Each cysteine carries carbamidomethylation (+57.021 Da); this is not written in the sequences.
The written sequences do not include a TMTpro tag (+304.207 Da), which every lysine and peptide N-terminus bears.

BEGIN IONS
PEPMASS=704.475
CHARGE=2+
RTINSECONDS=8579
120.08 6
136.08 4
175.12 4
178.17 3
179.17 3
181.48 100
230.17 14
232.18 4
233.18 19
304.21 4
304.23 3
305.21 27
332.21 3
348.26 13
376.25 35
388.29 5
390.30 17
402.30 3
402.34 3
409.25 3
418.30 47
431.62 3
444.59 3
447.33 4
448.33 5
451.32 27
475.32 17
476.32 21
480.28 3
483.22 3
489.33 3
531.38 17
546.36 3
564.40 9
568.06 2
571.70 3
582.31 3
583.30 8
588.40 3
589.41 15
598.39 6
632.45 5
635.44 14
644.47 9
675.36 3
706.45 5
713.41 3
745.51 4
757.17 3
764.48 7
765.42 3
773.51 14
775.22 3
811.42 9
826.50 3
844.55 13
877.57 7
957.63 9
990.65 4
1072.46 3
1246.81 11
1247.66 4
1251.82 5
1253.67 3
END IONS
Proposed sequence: LLLEALK 25%; or LILEALK 25%; or LLIEALK 25%; or LLIEAIK 25%
These differ only by I and L, which have the same mass.
Measured neutral mass: 1406.935 Da
Interpreted peaks for the leading candidate:
451.32  y1
564.40  y2
635.44  y3
764.48  y4
877.57  y5
990.65  y6
418.30  b1
531.38  b2
644.47  b3
773.51  b4
844.55  b5
957.63  b6
390.30  a1
745.51  a4
305.21  whole tag

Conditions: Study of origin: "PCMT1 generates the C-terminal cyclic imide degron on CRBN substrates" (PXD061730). Organisms in this study: Homo sapiens and Mus musculus. Digest: trypsin. Measured on Orbitrap Eclipse (HCD).